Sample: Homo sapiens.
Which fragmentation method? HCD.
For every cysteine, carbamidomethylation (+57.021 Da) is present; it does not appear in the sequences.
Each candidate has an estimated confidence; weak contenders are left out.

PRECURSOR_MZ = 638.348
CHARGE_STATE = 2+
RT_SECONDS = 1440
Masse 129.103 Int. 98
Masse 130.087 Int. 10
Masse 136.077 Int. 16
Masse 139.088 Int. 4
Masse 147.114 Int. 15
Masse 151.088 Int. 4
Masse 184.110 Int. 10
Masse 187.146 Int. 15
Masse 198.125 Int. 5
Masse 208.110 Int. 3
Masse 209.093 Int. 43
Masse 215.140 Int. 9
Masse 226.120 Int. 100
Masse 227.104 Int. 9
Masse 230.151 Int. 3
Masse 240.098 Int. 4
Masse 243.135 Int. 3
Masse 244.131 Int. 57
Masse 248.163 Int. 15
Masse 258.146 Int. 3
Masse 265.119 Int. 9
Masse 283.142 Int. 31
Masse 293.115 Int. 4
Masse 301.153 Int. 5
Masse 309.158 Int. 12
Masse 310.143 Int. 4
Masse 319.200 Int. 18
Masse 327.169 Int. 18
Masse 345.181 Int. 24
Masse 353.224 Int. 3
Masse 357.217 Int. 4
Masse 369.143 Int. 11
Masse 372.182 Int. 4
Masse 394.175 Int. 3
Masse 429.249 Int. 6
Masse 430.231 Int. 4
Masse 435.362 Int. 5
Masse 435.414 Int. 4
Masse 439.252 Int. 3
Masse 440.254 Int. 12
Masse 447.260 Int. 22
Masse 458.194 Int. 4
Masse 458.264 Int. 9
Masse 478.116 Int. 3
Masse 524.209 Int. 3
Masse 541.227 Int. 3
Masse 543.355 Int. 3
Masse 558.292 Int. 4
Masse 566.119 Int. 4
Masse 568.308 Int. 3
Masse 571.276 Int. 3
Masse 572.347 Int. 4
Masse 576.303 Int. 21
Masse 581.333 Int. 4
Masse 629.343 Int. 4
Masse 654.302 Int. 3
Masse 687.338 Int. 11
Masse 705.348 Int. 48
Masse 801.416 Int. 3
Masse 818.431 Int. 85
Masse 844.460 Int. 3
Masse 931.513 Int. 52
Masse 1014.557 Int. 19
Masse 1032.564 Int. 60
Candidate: DKTIIEEQATK - firm
PTMs: none
Molecular formula: C54H94N14O21
Order not shown by the fragments: D1-K2
Marked peaks:
| m/z | ion |
|---|---|
| 147.114 | y1 |
| 248.163 | y2 |
| 319.200 | y3 |
| 447.260 | y4 |
| 576.303 | y5 |
| 705.348 | y6 |
| 818.431 | y7 |
| 931.513 | y8 |
| 1032.564 | y9 |
| 244.131 | b2 |
| 345.181 | b3 |
| 458.264 | b4 |
| 129.103 | y1-H2O |
| 130.087 | y1-NH3 |
| 230.151 | y2-H2O |
| 429.249 | y4-H2O |
| 430.231 | y4-NH3 |
| 558.292 | y5-H2O |
| 687.338 | y6-H2O |
| 1014.557 | y9-H2O |
| 226.120 | b2-H2O |
| 227.104 | b2-NH3 |
| 327.169 | b3-H2O |
| 440.254 | b4-H2O |
| 629.343 | precursor-H2O 2+ |
| 187.146 | internal-TI-CO |
| 215.140 | internal-TI |
| 243.135 | internal-IE |
| 283.142 | internal-QAT-H2O |
| 301.153 | internal-QAT |
| 372.182 | internal-IEE |
| 458.194 | internal-EEQA |